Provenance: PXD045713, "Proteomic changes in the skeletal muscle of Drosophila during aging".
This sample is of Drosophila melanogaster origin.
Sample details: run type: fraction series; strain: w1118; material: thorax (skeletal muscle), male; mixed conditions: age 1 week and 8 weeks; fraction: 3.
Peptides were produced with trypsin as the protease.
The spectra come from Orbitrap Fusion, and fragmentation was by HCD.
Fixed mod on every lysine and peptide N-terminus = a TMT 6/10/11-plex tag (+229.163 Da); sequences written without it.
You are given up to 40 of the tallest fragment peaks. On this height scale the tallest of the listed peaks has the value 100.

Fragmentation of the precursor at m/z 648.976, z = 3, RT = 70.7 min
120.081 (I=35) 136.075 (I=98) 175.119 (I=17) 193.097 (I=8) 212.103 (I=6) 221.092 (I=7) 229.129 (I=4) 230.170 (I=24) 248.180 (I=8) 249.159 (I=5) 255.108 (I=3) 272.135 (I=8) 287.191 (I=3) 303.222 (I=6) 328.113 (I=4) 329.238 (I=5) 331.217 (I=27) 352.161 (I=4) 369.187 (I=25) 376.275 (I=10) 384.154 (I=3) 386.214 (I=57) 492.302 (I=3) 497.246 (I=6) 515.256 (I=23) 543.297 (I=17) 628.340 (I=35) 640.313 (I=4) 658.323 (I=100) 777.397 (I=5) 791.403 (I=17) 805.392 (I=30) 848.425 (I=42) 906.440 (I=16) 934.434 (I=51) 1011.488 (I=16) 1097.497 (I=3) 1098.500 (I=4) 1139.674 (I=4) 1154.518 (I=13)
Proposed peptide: TPDDFEYGYLEPNR
Estimated confidence: very high
PTMs: only the fixed ones
Theoretical neutral mass: 1943.9104 Da
Matched intensity: 94%
Bonds covered: 11 of 13
Residues the ladder does not order: P2-D3, P12-N13
Marked peaks: b4 658.32; imm. Y 136.08; y3 386.21; b6 934.43; y7 848.43; imm. F 120.08; y5 628.34; b5 805.39; b1 331.22; y3-17 369.19; cleaved tag 230.17; y4 515.26; y1 175.12; b3 543.30; y6 791.40; y8 1011.49; a6 906.44; b8 1154.52; y2-17 272.14; internal YG-28 193.10; internal YG 221.09; y4-18 497.25; internal PN 212.10; a1 303.22; a5 777.40; internal PDD 328.11; b7 13C 1098.50; b4-18 640.31; b7 1097.50; internal YGY 384.15